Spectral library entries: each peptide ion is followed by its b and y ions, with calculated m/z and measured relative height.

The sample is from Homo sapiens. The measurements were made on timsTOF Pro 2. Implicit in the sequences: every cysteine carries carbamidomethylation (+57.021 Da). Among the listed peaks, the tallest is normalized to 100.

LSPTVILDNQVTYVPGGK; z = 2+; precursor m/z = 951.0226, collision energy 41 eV
- '358.208' '85' = y4
- '399.224' '47' = b4
- '457.277' '58' = y5
- '498.292' '81' = b5
- '611.376' '100' = b6
- '620.340' '17' = y6
- '721.388' '68' = y7
- '724.460' '14' = b7
- '820.456' '14' = y8
- '839.487' '35' = b8
- '948.515' '40' = y9
- '1081.589' '15' = b10
- '1177.585' '74' = y11
- '1180.657' '29' = b11
- '1281.705' '15' = b12
- '1290.669' '40' = y12
- '1403.753' '32' = y13
- '1444.768' '31' = b13
- '1502.821' '17' = y14
- '1543.837' '15' = b14

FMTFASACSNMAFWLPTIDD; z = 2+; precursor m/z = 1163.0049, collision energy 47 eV
- '362.156' '27' = y3
- '463.203' '17' = y4
- '560.256' '100' = y5
- '598.269' '22' = b5
- '673.340' '32' = y6
- '756.339' '37' = b7
- '859.420' '20' = y7
- '1006.488' '8' = y8
- '1248.485' '27' = b11
- '1319.522' '12' = b12
- '1409.641' '7' = y12

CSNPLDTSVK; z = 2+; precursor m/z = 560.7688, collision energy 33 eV
- '333.213' '100' = y3
- '362.113' '80' = b3
- '549.288' '15' = y5
- '759.425' '18' = y7
- '960.500' '82' = y9

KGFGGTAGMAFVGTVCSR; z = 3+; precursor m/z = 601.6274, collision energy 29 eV
- '422.182' '30' = y3
- '521.250' '71' = y4
- '619.320' '72' = b7
- '622.298' '74' = y5
- '676.341' '53' = b8
- '679.319' '100' = y6
- '778.388' '54' = y7
- '807.382' '45' = b9
- '878.419' '67' = b10
- '925.456' '68' = y8
- '1025.487' '49' = b11
- '1124.556' '16' = b12

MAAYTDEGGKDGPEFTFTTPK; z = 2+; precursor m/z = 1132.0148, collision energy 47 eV
- '446.261' '100' = y4
- '653.260' '19' = b6
- '782.303' '69' = b7
- '1124.562' '42' = y10
- '1239.589' '25' = y11